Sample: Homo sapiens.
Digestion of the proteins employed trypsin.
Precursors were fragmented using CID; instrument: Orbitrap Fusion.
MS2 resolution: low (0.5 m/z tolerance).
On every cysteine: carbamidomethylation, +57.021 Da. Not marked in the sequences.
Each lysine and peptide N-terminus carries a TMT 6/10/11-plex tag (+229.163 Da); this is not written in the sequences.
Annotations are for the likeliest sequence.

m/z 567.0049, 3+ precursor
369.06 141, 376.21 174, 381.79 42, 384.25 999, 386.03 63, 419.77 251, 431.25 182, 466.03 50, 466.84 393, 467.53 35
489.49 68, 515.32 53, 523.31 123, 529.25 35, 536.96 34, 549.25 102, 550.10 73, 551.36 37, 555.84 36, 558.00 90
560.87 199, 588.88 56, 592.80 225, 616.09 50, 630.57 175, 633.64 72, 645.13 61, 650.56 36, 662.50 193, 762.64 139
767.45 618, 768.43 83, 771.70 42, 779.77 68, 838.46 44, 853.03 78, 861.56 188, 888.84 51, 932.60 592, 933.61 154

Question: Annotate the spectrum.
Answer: y1 +K = 376.21, y2 +F = 523.31, y4 +PF = 767.45, y4++ = 384.25, y5 +A = 838.46, y5++ = 419.77, b5++ = 381.79, b6 +V = 861.56, b6++ = 431.25, b7 +A = 932.60, b7++ = 466.84, b8++ +P = 515.32, b9++ +F = 588.88, y4 isotope = 768.43, b7 isotope = 933.61

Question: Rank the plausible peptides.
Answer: FISNAVAPFFK
ID confidence: 99%